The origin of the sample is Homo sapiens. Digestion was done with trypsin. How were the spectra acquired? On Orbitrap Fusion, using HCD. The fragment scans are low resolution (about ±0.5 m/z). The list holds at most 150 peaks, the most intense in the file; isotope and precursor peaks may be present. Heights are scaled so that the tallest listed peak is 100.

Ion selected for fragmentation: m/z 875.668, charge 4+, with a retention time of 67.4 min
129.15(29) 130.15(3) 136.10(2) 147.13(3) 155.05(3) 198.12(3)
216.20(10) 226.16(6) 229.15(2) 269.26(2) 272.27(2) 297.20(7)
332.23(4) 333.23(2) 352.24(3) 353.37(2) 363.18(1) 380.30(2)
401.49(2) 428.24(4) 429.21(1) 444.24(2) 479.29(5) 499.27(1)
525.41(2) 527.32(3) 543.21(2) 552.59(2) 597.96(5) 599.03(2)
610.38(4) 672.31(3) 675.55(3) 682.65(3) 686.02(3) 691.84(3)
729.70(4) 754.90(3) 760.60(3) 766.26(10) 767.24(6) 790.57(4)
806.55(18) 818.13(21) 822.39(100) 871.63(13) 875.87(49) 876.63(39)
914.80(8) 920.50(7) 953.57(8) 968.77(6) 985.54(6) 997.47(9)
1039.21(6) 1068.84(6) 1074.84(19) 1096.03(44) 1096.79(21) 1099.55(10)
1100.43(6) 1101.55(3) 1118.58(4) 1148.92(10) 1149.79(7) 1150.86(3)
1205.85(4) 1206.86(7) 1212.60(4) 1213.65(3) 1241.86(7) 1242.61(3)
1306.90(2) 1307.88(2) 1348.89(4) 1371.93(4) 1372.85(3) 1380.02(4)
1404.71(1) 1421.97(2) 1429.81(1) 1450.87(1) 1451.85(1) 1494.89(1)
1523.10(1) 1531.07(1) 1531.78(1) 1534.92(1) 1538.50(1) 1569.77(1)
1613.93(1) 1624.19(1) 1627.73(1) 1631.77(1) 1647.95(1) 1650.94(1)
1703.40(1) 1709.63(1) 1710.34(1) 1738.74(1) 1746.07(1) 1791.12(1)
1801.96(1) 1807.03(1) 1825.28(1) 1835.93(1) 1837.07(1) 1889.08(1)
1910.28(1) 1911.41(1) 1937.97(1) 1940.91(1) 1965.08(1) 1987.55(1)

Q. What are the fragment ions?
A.
| m/z | ion |
|---|---|
| 129.15 | y_1-H2O |
| 147.13 | y_1 |
| 198.12 | b_2-H2O |
| 216.20 | b_2 |
| 332.23 | y_3 |
| 352.24 | b_4-H2O |
| 444.24 | b_9²⁺ |
| 479.29 | y_4 |
| 610.38 | y_5 |
| 675.55 | y_11²⁺ |
| 766.26 | y_20³⁺ |
| 818.13 | y_14²⁺ |
| 822.39 | y_22-H2O³⁺ |
| 953.57 | y_16²⁺ |
| 985.54 | y_8 |
| 1099.55 | y_9 |
| 1100.43 | y_9+i |
| 1148.92 | y_20²⁺ |
| 1212.60 | y_10 |
| 1213.65 | y_10+i |
| 1241.86 | y_22²⁺ |
| 1371.93 | y_24²⁺ |

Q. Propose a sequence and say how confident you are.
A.
#1 SKPGAAM(ox)VEMADGYAVDRAITHLNNNFMFGQK 90%
#2 SKPGAAMVEM(ox)ADGYAVDRAITHLNNNFMFGQK 10%
Localization is not certain.